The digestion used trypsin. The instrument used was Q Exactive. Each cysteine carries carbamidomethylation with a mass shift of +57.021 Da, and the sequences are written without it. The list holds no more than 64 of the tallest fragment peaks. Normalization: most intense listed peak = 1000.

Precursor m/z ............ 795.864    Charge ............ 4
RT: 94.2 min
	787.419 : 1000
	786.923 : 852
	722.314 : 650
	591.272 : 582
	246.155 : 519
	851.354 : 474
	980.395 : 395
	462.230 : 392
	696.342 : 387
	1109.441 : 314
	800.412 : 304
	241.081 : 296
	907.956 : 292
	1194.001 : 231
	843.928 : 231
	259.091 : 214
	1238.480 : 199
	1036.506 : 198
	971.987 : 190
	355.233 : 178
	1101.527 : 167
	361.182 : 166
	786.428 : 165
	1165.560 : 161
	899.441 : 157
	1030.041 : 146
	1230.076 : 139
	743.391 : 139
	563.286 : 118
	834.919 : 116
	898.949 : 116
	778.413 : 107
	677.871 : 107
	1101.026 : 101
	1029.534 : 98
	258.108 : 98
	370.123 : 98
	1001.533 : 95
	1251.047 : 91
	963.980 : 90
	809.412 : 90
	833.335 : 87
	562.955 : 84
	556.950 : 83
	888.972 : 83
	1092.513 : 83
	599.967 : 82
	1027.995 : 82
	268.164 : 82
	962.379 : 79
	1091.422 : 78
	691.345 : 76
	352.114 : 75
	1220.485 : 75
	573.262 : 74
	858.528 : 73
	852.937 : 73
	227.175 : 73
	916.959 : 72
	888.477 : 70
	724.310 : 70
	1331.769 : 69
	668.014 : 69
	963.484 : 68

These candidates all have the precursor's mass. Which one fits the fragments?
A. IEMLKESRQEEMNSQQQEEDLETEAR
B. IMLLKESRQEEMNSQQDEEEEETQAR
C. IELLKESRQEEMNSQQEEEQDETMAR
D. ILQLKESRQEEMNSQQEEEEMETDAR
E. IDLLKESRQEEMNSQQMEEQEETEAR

Option D: ILQLKESRQEEMNSQQEEEEMETDAR.

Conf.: confident
Peak annotations: {"722.31": "y6", "591.27": "y5", "246.16": "y2", "851.35": "y7", "980.40": "y8", "462.23": "y4", "1109.44": "y9", "800.41": "b13 2+", "241.08": "EE-H2O internal", "907.96": "b15 2+", "843.93": "b14 2+", "259.09": "EE internal", "1238.48": "y10", "1036.51": "b17 2+", "971.99": "b16 2+", "355.23": "b3", "1101.53": "b18 2+ isotope", "361.18": "y3", "1165.56": "b19 2+", "899.44": "b15-NH3 2+", "1230.08": "b20 2+", "743.39": "b12 2+", "563.29": "b14 3+ isotope", "834.92": "b14-H2O 2+", "898.95": "b15-H2O 2+", "677.87": "b11 2+", "1101.03": "b18 2+", "258.11": "QE internal", "833.34": "y7-H2O", "562.96": "b14 3+", "1092.51": "b18-NH3 2+", "1028.00": "b17-NH3 2+", "962.38": "y8-H2O", "1091.42": "y9-H2O", "691.35": "b17 3+", "1220.49": "y10-H2O", "573.26": "y5-H2O", "227.18": "b2"}